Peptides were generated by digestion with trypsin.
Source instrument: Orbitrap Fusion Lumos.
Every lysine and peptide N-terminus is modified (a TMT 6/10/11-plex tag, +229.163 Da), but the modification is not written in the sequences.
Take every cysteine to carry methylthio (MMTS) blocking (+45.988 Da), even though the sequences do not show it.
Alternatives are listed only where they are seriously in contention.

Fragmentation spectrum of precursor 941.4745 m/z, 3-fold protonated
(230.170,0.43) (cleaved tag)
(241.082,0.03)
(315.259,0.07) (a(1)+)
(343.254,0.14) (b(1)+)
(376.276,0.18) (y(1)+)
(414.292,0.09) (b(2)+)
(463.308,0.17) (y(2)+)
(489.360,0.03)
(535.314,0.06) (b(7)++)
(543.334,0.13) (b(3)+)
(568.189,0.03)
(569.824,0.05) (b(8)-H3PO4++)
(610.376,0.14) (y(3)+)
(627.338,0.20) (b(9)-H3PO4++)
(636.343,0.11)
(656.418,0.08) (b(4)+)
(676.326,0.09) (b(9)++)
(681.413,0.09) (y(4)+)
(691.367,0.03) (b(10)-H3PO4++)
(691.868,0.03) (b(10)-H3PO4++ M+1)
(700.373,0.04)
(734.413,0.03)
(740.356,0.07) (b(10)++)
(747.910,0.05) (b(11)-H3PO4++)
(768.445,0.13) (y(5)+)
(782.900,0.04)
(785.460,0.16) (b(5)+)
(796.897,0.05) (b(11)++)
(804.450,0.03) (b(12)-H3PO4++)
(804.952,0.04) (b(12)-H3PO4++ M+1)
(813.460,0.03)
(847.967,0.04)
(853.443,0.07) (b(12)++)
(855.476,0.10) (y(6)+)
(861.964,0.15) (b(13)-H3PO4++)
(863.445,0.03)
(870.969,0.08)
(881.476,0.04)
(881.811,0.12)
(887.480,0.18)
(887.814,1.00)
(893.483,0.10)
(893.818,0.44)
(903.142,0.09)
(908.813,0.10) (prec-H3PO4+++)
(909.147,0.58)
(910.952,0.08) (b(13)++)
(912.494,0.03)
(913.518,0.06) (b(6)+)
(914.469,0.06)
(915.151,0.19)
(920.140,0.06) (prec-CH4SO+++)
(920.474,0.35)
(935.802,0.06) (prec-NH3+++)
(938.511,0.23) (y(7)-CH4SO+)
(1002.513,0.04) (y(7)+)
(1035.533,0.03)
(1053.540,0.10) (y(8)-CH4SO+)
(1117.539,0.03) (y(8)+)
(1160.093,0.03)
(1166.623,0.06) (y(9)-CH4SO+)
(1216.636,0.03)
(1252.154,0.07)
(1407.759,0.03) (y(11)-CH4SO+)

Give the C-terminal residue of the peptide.
The residue is lysine (K).

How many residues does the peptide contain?
The peptide has 20 residues.

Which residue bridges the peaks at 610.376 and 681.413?
That is a gap of 71.037, so it matches alanine (A) (residue mass 71.037).

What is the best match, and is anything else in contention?
LAELEQRS(+79.97)DQLLDM(+15.99)SSAFSK
Confidence: 99%